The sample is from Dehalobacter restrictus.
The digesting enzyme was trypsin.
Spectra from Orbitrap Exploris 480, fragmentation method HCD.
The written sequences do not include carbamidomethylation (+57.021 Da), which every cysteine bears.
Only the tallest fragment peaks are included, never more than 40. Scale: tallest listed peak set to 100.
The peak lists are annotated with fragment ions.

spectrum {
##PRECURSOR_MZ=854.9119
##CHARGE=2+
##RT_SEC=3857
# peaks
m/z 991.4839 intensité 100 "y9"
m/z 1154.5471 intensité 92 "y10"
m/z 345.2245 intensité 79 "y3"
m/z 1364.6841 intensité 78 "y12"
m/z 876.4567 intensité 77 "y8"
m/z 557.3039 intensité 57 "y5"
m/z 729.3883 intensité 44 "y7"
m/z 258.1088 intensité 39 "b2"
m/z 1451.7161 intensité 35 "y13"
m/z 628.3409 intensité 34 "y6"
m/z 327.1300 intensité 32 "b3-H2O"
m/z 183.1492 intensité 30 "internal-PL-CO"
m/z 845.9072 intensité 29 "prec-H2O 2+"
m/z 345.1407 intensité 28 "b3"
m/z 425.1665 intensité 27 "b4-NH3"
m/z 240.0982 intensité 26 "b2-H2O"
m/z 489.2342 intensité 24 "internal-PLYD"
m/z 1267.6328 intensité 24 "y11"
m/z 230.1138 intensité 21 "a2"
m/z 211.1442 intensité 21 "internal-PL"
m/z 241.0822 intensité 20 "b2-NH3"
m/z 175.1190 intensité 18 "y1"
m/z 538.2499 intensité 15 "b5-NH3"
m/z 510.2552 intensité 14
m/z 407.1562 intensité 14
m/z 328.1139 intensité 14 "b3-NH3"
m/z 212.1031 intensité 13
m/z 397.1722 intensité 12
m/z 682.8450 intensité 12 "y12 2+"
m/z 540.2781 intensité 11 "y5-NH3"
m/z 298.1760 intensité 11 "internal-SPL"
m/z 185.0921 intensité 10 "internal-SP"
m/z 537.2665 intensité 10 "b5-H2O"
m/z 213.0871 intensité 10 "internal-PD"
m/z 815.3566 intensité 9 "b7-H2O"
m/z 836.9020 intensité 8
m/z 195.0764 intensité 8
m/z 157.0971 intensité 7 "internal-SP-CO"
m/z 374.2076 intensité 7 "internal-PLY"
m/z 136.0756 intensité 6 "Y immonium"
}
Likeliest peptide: QESPLYDFTAPDGIR 99%
Mods: none | Theoretical neutral mass: 1707.8104 Da | Intensity explained: 94% | Backbone bonds with an ion: 11 of 14 | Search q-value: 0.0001